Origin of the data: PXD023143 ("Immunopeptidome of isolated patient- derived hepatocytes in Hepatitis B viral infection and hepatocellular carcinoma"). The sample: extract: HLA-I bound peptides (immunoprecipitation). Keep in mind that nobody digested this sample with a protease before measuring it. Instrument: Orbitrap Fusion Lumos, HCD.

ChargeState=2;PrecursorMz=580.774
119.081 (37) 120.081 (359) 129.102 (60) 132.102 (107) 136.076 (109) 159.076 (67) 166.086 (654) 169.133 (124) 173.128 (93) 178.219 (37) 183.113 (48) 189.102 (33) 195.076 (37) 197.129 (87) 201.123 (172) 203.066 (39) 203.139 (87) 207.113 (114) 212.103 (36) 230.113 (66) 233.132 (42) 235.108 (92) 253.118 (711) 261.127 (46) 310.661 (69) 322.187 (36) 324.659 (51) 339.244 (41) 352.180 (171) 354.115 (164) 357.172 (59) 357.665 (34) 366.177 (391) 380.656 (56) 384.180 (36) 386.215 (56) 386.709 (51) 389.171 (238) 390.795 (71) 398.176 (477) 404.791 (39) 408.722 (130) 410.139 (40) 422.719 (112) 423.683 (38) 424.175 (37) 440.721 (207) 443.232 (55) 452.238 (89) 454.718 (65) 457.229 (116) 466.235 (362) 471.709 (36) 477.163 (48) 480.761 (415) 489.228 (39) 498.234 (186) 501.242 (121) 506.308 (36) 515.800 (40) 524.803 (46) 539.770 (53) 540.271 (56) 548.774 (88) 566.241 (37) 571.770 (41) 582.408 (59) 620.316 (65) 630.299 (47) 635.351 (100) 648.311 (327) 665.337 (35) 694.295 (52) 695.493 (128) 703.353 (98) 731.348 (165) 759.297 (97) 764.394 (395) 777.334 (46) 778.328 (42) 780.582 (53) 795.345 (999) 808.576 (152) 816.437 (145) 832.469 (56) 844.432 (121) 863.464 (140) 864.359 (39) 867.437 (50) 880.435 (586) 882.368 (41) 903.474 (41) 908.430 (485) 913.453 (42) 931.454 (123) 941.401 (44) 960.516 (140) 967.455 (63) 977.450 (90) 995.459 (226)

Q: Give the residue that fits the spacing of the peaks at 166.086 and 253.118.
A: Subtraction gives 87.032, which matches the residue mass of serine (S) (87.032).

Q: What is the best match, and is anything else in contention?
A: TQRDFM[+15.9949]LSF, 99%

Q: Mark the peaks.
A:
y1 166.086
y2 253.118
b2 230.113
b3 386.215
b4 501.242
b5 648.311
b5^2 324.659
b6 795.345
b6^2 398.176
b7 908.430
b7^2 454.718
b8 995.459
b8^2 498.234
y2-H2O 235.108
y7-CH4SO 867.437
b2-H2O 212.103
b5-H2O 630.299
b6-CH4SO 731.348
b6-H2O 777.334
b6-H2O^2 389.171
b7-CH4SO 844.432
b8-H2O 977.450
b8-H2O^2 489.228
a5 620.316
a7 880.435
precursor-CH4SO^2 548.774
precursor-H2O^2 571.770
internal-LS-CO 173.128
internal-LS-H2O 183.113
internal-LS 201.123
internal-M[+15.9949]L-CO 233.132
internal-M[+15.9949]L 261.127
internal-DFM[+15.9949] 410.139
internal-RDFM[+15.9949] 566.241
immonium F 120.081

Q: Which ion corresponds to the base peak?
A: That's b6 at m/z 795.345, in other words the first 6 residues (TQRDFM), charge 1+.

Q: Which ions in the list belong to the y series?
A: y1 and y2.